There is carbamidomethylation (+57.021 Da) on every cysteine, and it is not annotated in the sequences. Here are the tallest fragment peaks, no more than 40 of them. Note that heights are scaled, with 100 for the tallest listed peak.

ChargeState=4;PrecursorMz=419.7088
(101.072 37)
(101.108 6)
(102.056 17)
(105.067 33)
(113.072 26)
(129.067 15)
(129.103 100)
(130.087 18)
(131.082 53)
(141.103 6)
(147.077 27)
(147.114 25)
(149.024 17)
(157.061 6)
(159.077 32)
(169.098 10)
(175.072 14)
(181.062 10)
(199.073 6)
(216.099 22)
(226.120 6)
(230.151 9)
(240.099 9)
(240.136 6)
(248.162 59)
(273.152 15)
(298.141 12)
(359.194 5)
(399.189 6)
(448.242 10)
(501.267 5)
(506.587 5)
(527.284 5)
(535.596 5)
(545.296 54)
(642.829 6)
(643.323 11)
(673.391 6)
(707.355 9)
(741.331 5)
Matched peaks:
y1-H2O	129.103
y2	248.162
y5	545.296
a2	131.082
imm Q	101.072
b2	159.077
internal SS-CO	147.077
y1	147.114
internal SQ	216.099
y1-NH3	130.087
imm E	102.056
y5²⁺	273.152
internal SS	175.072
internal PAE	298.141
y11-NH3²⁺	643.323
internal PA	169.098
y4	448.242
y2-H2O	230.151
y12-NH3²⁺	707.355
internal PA-CO	141.103
internal PAET	399.189
internal SS-H2O	157.061
y11-H2O²⁺	642.829
y6	673.391
imm K	101.108
internal KEDK	501.267
y14³⁺	535.596
y5-H2O	527.284
y3-H2O	359.194
y13³⁺	506.587
Candidate sequences:
- ASSQQEKEDKPAETK - 0.99
PTMs: none | Mass error: +0.0 ppm | Intensity explained: 82% | Cleavages seen: 7 of 14 | Observed mass: 1674.806 Da

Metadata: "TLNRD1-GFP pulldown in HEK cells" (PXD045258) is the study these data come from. The analysed material came from Homo sapiens. Protein digestion was performed with trypsin. How were the spectra acquired? On Orbitrap Fusion Lumos, using HCD.